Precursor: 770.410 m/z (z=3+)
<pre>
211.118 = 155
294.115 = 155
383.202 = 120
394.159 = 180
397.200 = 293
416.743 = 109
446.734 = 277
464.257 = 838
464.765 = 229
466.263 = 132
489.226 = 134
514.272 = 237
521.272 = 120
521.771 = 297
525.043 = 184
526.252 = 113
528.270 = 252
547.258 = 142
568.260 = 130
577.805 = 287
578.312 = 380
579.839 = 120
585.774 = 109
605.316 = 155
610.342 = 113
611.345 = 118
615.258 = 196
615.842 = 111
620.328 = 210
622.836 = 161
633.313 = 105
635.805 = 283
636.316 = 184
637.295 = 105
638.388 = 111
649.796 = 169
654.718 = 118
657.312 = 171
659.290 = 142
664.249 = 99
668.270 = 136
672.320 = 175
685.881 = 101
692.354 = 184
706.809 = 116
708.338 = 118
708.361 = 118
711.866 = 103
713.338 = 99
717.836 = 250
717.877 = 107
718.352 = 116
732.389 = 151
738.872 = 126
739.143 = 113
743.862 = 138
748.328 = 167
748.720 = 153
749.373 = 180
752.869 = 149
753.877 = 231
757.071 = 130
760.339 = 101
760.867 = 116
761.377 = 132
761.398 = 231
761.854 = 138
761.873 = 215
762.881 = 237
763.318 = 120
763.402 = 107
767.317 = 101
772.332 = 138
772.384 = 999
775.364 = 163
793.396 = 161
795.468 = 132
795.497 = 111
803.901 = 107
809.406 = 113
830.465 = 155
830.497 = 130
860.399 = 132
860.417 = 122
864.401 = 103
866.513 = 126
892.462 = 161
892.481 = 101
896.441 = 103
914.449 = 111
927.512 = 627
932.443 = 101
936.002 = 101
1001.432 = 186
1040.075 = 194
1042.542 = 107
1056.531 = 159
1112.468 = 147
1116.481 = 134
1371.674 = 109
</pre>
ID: [Carbamidomethyl]-GPAREPQVYVLDPPKEELSK
Confidence in the match: very weak
Observed mass: 2308.208 Da
Fragment ions:
- 464.257: y8^2
- 927.512: y8
- 578.312: y10^2
- 521.771: y9^2
- 397.200: b7^2
- 577.805: b10^2
- 446.734: b8^2
- 528.270: b9^2
- 793.396: b7
- 892.462: b8
- 211.118: b4-18^2
- 605.316: y5
- 830.465: y7
- 383.202: REP internal
- 1042.542: y9
- 936.002: y16^2

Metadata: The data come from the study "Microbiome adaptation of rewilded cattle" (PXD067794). Species of origin: Bos taurus. Experimental condition: material: feces; setting: rewilded free-ranging herd, forest and coastal foraging; extract: microbial cell protein, in-gel tryptic digest. The proteins had been digested by trypsin. Run on timsTOF Pro.